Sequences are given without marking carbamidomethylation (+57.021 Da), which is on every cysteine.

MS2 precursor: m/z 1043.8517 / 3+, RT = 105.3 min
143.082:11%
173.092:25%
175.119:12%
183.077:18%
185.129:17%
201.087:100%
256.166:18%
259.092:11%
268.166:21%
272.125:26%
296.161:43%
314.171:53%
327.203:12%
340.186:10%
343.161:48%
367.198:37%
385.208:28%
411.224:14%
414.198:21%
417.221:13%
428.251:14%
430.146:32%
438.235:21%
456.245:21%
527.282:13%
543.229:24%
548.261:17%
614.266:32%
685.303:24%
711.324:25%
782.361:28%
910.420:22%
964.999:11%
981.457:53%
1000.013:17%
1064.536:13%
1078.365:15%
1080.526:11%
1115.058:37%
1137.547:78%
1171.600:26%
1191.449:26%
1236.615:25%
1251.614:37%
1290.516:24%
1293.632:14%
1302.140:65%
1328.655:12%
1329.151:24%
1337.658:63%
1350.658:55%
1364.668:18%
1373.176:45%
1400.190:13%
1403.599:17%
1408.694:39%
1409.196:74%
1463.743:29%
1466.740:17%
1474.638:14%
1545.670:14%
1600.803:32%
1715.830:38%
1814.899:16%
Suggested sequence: EAIAAATCLTEALVDHLNVGVAQAYMNQR, 99%
Modifications: only the fixed ones
Formula: C133H217N39O44S2
Monoisotopic mass: 3128.5383 Da
Error: -1.6 ppm
Protein: Biogenesis of lysosome-related organelles complex 1 subunit 1 (Bloc1s1, O55102)
Organism: Mus musculus
Residues whose order the peaks leave open: E1-A2, A12-L13, N27-Q28
Annotated peaks: 143.08 is internal AA, 173.09 is a2, 175.12 is y1, 183.08 is b2-H2O, 185.13 is internal AI, 201.09 is b2, 256.17 is internal AIA, 296.16 is b3-H2O, 314.17 is b3, 327.20 is internal LNV, 367.20 is b4-H2O, 385.21 is b4, 417.22 is y3, 428.25 is a5, 438.24 is b5-H2O, 456.25 is b5, 527.28 is b6, 548.26 is y4, 711.32 is y5, 782.36 is y6, 910.42 is y7, 981.46 is y8, 1000.01 is y18++, 1064.54 is y19++, 1080.53 is y9, 1115.06 is y20++, 1137.55 is y10, 1171.60 is y21++, 1236.62 is y11, 1251.61 is y22++, 1293.63 is y23-NH3++, 1302.14 is y23++, 1328.66 is y24-H2O++, 1329.15 is y24-NH3++, 1337.66 is y24++, 1350.66 is y12, 1364.67 is y25-NH3++, 1373.18 is y25++, 1400.19 is y26-NH3++, 1408.69 is y26++, 1409.20 is y26++ iso1, 1463.74 is y13, 1600.80 is y14, 1715.83 is y15, 1814.90 is y16

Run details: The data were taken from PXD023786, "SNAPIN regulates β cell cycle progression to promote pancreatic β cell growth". The analysed material came from Mus musculus. Recorded for this sample: strain: Min6; material: pancreatic beta cell line cells; treatment: anti-Flag pull-down; extract: Flag immunoprecipitation eluate. Proteins were proteolysed with trypsin. Acquired on Orbitrap Fusion Lumos with HCD.